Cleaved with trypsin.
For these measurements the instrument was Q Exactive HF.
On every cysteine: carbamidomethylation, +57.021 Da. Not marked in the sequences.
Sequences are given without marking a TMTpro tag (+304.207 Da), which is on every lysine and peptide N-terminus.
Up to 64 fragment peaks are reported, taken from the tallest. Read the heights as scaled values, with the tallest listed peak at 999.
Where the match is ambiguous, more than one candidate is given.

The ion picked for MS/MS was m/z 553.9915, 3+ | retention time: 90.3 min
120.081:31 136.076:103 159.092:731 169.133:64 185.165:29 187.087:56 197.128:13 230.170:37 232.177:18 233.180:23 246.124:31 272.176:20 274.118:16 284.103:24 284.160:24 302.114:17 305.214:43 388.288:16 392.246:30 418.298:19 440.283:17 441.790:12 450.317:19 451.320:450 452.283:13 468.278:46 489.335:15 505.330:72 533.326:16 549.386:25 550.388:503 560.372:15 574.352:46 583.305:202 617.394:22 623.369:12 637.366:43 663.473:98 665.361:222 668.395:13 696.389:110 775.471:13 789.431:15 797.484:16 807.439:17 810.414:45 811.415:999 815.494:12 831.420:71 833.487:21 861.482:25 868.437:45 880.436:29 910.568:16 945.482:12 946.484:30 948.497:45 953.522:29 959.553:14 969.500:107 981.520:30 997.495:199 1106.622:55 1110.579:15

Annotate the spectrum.
m/z 451.320: y1 +K
m/z 550.388: y2 +V
m/z 663.473: y3 +L
m/z 468.278: b1 +Y
m/z 583.305: b2 +D
m/z 696.389: b3 +L
m/z 811.415: b4 +D
m/z 997.495: b5 +W
m/z 1110.579: b6 +L
m/z 440.283: a1
m/z 668.395: a3
m/z 969.500: a5
m/z 274.118: int(DW-CO)
m/z 302.114: int(DW)
m/z 136.076: imm(Y)
m/z 159.092: imm(W)
m/z 305.214: tag ion

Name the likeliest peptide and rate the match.
YDLDWLVK
Match confidence: almost certain

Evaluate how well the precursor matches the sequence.
The deviation from the calculated m/z of 553.9916 is -0.1 ppm.

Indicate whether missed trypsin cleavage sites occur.
Missed cleavages: none.

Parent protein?
Trimethyllysine dioxygenase, mitochondrial (Tmlhe, Q91ZW6), residues 128 to 135.

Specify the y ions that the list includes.
y1, y2 and y3.